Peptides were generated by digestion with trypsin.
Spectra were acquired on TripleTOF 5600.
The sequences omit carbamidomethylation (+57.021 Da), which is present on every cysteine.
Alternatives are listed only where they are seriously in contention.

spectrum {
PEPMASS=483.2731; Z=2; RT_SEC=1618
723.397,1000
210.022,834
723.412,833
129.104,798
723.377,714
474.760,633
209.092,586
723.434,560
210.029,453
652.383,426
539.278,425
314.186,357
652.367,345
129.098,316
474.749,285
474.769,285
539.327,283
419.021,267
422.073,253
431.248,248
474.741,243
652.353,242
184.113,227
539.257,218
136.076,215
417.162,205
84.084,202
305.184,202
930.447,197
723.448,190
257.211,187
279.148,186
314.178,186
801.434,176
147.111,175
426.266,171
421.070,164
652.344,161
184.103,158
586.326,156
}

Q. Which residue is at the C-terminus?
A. The residue is lysine (K).

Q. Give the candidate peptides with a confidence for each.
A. NKAISFSAK
Estimated probability: 0.98
Could also be: n/a

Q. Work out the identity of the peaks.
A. y(1) 147.111; y(3) 305.184; b(3) 314.186; prec-NH3^2+ 474.760; y(5) 539.278; y(6) 652.367; y(7) 723.397; b(8)-H2O 801.434